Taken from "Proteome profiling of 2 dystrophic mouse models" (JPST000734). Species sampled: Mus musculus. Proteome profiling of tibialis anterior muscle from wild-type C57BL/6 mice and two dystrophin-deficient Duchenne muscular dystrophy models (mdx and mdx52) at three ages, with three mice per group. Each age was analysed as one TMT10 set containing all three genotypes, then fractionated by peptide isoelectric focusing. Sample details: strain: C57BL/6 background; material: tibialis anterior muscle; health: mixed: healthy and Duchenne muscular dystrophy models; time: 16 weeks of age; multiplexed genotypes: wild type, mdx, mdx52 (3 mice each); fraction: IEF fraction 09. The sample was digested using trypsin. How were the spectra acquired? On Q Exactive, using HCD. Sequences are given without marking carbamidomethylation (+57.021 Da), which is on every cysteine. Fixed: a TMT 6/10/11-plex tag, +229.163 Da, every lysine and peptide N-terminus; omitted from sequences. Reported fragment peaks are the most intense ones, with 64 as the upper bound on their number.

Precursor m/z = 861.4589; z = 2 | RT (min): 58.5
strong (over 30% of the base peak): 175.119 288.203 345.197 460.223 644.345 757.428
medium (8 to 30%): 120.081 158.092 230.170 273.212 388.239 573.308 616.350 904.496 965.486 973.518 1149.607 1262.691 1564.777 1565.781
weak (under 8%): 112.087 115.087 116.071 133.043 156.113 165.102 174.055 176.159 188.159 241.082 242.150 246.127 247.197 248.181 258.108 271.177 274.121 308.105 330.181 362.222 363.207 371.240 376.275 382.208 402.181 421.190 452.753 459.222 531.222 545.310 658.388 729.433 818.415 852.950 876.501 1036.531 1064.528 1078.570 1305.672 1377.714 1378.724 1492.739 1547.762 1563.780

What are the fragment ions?
y_1 175.119 | y_2 288.203 | y_5 658.388 | y_6 818.415 | y_7 965.486 | y_8 1078.570 | y_9 1149.607 | y_10 1262.691 | y_11 1377.714 | b_1 345.197 | b_2 460.223 | b_3 573.308 | b_4 644.345 | b_5 757.428 | b_6 904.496 | b_7 1064.528 | b_9 1305.672 | y_1-NH3 158.092 | y_2-NH3 271.177 | a_4 616.350 | a_5 729.433 | a_6 876.501 | a_7 1036.531 | precursor-NH3++ 852.950 | internal LQ 242.150 | internal CL-CO 246.127 | internal QE 258.108 | internal CL 274.121 | internal FC 308.105 | internal CLQ 402.181 | internal LFC 421.190 | internal CLQE 531.222 | Imm-R-NH3 112.087 | Imm-F 120.081 | Imm-C(cam) 133.043 | tag ion 230.170 | y_11 iso1 1378.724

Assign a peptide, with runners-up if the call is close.
DDLALFCLQELR
Reliability: very strong, 99%

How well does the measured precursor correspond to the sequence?
That is an error of +0.7 ppm, since the calculated m/z is 861.4583.

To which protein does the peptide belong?
ER membrane protein complex subunit 2 (Emc2, Q9CRD2), residues 69 to 80.

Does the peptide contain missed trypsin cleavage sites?
It has none.